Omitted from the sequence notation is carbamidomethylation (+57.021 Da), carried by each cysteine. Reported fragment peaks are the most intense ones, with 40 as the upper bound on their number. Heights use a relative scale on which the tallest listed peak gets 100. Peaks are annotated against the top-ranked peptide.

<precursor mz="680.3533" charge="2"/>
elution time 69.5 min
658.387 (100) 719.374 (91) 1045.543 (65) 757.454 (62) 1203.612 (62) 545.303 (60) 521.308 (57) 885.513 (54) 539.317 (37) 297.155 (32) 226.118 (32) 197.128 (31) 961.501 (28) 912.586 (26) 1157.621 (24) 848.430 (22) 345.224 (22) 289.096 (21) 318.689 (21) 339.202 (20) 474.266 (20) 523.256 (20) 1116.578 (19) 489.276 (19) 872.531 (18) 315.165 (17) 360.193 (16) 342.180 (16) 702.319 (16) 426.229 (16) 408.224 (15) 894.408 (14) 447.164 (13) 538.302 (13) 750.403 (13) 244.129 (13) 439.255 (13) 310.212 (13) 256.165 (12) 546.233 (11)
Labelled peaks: 658.39: y6, 1045.54: y9, 757.45: y7, 1203.61: y11, 545.30: y5, 885.51: y8, 297.16: b3-H2O, 226.12: b2-H2O, 345.22: y3, 289.10: internal-CQ, 474.27: y4, 1116.58: y10, 315.17: b3, 702.32: b6, 447.16: internal-SACQ, 244.13: b2
Likeliest peptide: (+43.01)-ISACQVIAEAVR - 99%
Modifications: carbamylation on the N-terminus
Formula: C56H98N18O19S
Calculated monoisotopic mass: 1358.6976 Da
Explained intensity: 52%
Backbone bonds with an ion: 9 of 11
From protein: T-complex protein 1 subunit eta (CCT7, Q99832)
Protein positions: 26-37
Neutral mass: 1358.692 Da

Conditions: This sample is of Homo sapiens origin. Sample conditions: strain: BT-474; material: cultured breast cancer cells; extract: full proteome, hydrophilic strong anion exchange fractionation; fraction: 4. The technique used to fragment the peptides was HCD.